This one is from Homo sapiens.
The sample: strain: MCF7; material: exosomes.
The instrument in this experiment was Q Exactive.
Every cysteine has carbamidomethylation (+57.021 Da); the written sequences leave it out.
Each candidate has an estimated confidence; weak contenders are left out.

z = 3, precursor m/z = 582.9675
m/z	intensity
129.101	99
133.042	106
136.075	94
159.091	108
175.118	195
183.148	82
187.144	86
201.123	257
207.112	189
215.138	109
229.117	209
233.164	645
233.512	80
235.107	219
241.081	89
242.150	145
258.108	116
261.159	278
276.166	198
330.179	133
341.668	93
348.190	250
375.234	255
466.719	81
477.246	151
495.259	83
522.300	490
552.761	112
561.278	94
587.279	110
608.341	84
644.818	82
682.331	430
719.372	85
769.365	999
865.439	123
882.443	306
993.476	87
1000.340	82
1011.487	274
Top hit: FISFLQELSCFVTR (99%)
PTMs: only the fixed ones; Molecular formula: C81H123N19O22S; Monoisotopic mass: 1745.8811 Da; Cleavages seen: 12 of 13; Protein's organism: Homo sapiens; Residues whose order the peaks leave open: F1-I2
Fragment ions:
immonium C(cam) 133.042
y1 175.118
int IS 201.123
int SF-CO 207.112
a2 233.164
int SF 235.107
int LQ 242.150
int QE 258.108
b2 261.159
y2 276.166
b3-H2O 330.179
y5 2+ 341.668
b3 348.190
y3 375.234
b4-H2O 477.246
b4 495.259
y4 522.300
y9-H2O 2+ 561.278
b5 608.341
y5 682.331
b6-NH3 719.372
y6 769.365
b7 865.439
y7 882.443
y8-H2O 993.476
y8 1011.487